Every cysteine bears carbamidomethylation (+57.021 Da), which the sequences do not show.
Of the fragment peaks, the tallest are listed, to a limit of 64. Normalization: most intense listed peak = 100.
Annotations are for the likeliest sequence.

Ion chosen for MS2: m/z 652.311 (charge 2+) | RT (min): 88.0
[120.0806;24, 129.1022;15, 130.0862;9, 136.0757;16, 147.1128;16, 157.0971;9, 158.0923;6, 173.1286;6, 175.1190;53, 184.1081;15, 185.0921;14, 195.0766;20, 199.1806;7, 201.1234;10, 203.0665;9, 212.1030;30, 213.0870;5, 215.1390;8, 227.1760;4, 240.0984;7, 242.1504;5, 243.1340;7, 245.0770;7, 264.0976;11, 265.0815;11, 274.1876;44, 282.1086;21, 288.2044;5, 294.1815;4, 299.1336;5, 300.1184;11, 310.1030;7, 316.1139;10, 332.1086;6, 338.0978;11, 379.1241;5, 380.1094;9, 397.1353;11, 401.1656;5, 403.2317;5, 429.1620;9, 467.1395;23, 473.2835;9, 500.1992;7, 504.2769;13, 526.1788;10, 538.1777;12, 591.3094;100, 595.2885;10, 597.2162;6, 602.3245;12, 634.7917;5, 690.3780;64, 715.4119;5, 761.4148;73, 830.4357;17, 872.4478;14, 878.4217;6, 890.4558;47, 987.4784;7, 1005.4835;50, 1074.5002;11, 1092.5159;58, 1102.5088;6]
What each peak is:
int(PS-CO) 157.0971
y1-NH3 158.0923
y1 175.1190
a2 184.1081
int(PS) 185.0921
b2-NH3 195.0766
int(SD) 203.0665
b2 212.1030
int(DE) 245.0770
y2 274.1876
b3-NH3 282.1086
b3 299.1336
int(PSD) 300.1184
int(DEA) 316.1139
int(SDE) 332.1086
b4-NH3 397.1353
y3 403.2317
int(PSDE) 429.1620
int(PSDEA) 500.1992
y4 504.2769
b5-NH3 526.1788
y5 591.3094
y11^2 595.2885
b6-NH3 597.2162
y6 690.3780
y7 761.4148
y8-H2O 872.4478
y8 890.4558
y9-H2O 987.4784
y9 1005.4835
y10-H2O 1074.5002
y10 1092.5159
Sequence: NPSDEAVSTEVR
Confidence in the match: high, 99%
Theoretical neutral mass: 1302.6052 Da | Bonds covered: 11 of 11 | From protein: Microtubule-associated protein 1B (MAP1B, P46821) | Position in protein: 114-125 | Organism: Homo sapiens | Precursor neutral mass: 1302.607 Da | Residues whose order the peaks leave open: none

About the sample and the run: Organism(s): Homo sapiens. Sample conditions: clinical group: histologically normal; time: fetal; material: brain; extract: basic reversed-phase peptide fractionation; method: basic reversed-phase fractionation, LTQ Orbitrap Elite; fraction: 05. MS/MS fragmentation: HCD.